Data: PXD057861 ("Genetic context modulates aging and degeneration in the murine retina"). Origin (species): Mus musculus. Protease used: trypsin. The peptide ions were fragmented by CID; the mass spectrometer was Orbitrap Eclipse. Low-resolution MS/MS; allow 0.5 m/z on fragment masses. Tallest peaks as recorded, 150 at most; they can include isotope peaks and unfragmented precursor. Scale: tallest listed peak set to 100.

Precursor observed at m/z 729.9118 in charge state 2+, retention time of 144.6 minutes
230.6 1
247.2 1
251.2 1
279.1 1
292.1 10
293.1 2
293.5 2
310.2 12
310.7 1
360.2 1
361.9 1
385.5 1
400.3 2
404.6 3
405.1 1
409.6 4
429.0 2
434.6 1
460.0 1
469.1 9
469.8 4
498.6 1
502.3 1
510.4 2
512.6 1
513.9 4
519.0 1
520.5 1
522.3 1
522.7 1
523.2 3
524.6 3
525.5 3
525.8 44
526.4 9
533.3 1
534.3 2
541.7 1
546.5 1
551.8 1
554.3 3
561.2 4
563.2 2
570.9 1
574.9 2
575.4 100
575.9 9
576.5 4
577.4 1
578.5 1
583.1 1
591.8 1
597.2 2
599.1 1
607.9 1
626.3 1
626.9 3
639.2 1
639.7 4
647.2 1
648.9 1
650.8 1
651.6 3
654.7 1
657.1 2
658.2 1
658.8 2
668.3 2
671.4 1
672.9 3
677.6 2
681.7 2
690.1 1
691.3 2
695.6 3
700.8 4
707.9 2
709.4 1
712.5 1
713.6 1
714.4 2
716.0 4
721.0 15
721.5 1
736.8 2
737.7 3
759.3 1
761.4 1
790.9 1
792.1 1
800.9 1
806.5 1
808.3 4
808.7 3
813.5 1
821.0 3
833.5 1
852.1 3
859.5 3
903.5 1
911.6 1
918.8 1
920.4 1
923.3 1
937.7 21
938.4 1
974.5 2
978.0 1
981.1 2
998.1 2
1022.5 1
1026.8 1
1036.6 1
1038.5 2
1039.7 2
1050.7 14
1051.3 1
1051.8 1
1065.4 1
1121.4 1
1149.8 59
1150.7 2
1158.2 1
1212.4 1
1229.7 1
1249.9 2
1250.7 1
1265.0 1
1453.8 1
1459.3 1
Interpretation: (tmtpro)-FATLAELVQY, 0.99
Formula: C63[13C]7H108N12[15N]2O19; Calculated mass: 1457.8091 Da; Bond coverage: 6 of 9; From protein: Tyrosine-protein phosphatase non-receptor type 11 (Ptpn11, P35235); Location: 71-80; Organism: Mus musculus; Precursor neutral mass: 1457.809 Da; Residues the ladder does not order: F1-A2, T3-L4, Q9-Y10
Explained peaks:
292.1	y(2)-H2O
310.2	y(2)
523.2	b(2)
651.6	y(5)
721.0	prec-H2O 2+
737.7	b(4)
808.7	b(5)
937.7	b(6)
1050.7	b(7)
1149.8	b(8)
1150.7	b(8) 13C
1249.9	a(9)